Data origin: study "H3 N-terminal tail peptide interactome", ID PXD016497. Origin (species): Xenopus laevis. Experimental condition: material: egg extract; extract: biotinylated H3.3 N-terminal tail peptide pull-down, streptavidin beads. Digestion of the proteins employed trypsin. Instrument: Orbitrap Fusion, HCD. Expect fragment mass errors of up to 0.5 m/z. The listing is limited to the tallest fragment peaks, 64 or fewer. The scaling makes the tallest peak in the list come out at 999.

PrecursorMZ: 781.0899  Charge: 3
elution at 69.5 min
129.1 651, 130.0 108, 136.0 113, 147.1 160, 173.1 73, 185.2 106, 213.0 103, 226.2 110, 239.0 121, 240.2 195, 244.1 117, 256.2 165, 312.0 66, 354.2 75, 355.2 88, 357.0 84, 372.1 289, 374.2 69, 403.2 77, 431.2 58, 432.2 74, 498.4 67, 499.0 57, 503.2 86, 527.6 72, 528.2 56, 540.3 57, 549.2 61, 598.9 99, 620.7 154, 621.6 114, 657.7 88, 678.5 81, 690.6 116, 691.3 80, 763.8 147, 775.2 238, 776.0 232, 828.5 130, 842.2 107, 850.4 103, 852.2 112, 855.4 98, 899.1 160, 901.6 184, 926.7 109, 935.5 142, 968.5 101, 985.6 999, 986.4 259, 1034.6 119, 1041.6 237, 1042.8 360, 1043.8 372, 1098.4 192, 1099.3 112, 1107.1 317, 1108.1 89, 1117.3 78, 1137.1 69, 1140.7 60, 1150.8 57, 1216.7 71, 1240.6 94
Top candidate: KQDPASFVLDTPREVINGNIK 0.99
Mods: none; Precursor error: +1.8 ppm; Matched intensity: 53%; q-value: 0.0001; Protein: Eukaryotic translation initiation factor 3 subunit G-B (eif3g-b, Q641B2); Protein's organism: Xenopus laevis; Observed mass: 2340.248 Da
Ion assignments:
* 129.1 = b2^2+ or y1-H2O
* 147.1 = y1
* 239.0 = b2-H2O
* 240.2 = b2-NH3
* 354.2 = b3-H2O
* 355.2 = b3-NH3
* 372.1 = b3
* 374.2 = y3
* 431.2 = y4
* 528.2 = y5-NH3
* 540.3 = b5
* 620.7 = y11^2+
* 657.7 = y18^3+
* 678.5 = y12^2+
* 775.2 = precursor-H2O^3+
* 842.2 = b15^2+
* 855.4 = b8-H2O
* 899.1 = b16^2+
* 901.6 = y16^2+
* 968.5 = b9-H2O
* 985.6 = y18^2+
* 1041.6 = b19^2+
* 1042.8 = y9 or y19^2+
* 1107.1 = y20^2+
* 1240.6 = y11